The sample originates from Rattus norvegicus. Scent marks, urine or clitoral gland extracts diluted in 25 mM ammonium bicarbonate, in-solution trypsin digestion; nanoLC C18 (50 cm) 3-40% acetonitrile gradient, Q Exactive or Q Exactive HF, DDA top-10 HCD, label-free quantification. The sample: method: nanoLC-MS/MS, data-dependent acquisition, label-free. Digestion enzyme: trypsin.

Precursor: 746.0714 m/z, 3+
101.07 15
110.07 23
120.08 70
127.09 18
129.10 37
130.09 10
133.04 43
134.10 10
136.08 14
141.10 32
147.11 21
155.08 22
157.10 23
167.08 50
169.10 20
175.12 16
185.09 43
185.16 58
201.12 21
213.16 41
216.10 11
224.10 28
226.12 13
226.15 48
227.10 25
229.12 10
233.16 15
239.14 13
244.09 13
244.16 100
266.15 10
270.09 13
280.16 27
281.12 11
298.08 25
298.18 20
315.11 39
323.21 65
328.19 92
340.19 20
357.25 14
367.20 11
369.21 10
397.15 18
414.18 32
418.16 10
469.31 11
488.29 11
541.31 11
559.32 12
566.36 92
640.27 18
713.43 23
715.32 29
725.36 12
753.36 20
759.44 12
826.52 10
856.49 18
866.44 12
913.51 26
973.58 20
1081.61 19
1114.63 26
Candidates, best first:
1) VLDLPSLSSQDPAGPSLAMLPK	very likely
Elemental formula: C99H166N24O32S
Backbone bonds with an ion: 11 of 21
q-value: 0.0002
Protein's organism: Rattus norvegicus
Measured neutral mass: 2235.192 Da
Order not fixed by the main ion series: V1-L2, L4-D11, P12-A13, S16-L17
Ion assignments: 101.07 -> imm Q | 129.10 -> y1-H2O+ | 130.09 -> y1-NH3+ | 147.11 -> y1+ | 185.16 -> a2+ | 213.16 -> b2+ | 226.12 -> int. PAG | 226.15 -> y2-H2O+ | 244.16 -> y2+ | 280.16 -> y5++ | 298.18 -> int. LPS | 328.19 -> b3+ | 357.25 -> y3+ | 369.21 -> int. PSLA | 418.16 -> int. SSQD | 488.29 -> y4+ | 541.31 -> y11++ | 559.32 -> y5+ | 759.44 -> y7+ | 856.49 -> y8+ | 913.51 -> y9+ | 1081.61 -> y11+